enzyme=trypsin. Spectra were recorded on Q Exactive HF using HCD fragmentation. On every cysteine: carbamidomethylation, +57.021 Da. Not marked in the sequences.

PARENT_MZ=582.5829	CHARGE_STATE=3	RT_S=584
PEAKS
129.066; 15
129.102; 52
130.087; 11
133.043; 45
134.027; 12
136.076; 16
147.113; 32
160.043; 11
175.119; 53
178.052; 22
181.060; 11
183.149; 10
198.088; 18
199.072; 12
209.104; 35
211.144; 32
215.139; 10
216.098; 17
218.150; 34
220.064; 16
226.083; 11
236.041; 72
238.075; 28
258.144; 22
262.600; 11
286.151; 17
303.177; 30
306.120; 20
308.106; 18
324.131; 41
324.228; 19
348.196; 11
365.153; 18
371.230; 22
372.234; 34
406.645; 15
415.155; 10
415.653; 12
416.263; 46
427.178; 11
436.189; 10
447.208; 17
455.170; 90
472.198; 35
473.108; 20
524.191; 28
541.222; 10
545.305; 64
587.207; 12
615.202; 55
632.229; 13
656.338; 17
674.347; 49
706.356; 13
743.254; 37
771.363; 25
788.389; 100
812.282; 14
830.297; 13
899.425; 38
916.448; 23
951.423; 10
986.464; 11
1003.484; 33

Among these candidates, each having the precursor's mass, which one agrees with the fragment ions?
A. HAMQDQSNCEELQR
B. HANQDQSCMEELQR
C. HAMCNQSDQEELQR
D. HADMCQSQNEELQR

It is D, HADMCQSQNEELQR.

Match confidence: 99%
Fragment annotation:
mz,ion
133.043,immonium C(cam)
175.119,y1+
198.088,int(QS-H2O)
209.104,b2+
216.098,int(QS)
286.151,y2-NH3+
303.177,y2+
306.120,b3-H2O+
308.106,b5++
324.131,b3+
406.645,b7-H2O++
415.653,b7++
416.263,y3+
427.178,a4+
455.170,b4+
545.305,y4+
587.207,a5+
615.202,b5+
656.338,y5-H2O+
674.347,y5+
743.254,b6+
771.363,y6-NH3+
788.389,y6+
812.282,b7-H2O+
830.297,b7+
899.425,y7-NH3+
916.448,y7+
986.464,y8-NH3+
1003.484,y8+